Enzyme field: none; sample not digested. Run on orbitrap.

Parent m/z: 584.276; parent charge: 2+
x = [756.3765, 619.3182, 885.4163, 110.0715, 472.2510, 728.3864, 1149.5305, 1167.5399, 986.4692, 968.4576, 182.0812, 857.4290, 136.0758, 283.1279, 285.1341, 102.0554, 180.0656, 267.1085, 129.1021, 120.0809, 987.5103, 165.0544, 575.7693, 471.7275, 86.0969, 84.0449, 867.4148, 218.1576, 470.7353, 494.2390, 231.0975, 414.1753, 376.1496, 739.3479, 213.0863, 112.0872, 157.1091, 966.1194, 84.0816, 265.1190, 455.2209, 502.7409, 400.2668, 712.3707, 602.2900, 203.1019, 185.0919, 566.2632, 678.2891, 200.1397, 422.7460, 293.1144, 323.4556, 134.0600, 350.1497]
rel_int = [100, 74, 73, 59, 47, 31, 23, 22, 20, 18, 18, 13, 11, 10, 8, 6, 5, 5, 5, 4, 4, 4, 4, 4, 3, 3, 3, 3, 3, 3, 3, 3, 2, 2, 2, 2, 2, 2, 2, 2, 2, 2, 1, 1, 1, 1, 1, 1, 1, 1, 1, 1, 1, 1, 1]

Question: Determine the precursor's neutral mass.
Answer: 1166.537 Da, obtained as 2 × (m/z − 1.00728).

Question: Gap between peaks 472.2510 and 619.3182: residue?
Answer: The spacing of 147.0672 matches phenylalanine (F), whose residue mass is 147.0684.

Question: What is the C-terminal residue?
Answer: It is tyrosine (Y).

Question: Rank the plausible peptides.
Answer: RISDFHETY
Assignment confidence: 0.99

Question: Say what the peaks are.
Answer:
84.04 immonium E-H2O
86.10 immonium L/I
102.06 immonium E
110.07 immonium H
112.09 immonium R-NH3
120.08 immonium F
136.08 immonium Y
182.08 y1
203.10 int. ET-CO
213.09 int. ET-H2O
231.10 int. ET
265.12 y2-H2O
267.11 int. HE
283.13 y2
285.13 int. FH
414.18 int. FHE
455.22 b4-NH3
472.25 b4
602.29 b5-NH3
619.32 b5
678.29 y5-H2O
728.39 a6
739.35 b6-NH3
756.38 b6
857.43 a7
867.41 b7-H2O
885.42 b7
968.46 b8-H2O
986.47 b8
1167.54 precursor

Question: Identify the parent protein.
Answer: BCL-6 corepressor (BCOR, Q6W2J9), residues 861 to 869.

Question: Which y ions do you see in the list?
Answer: y1 and y2.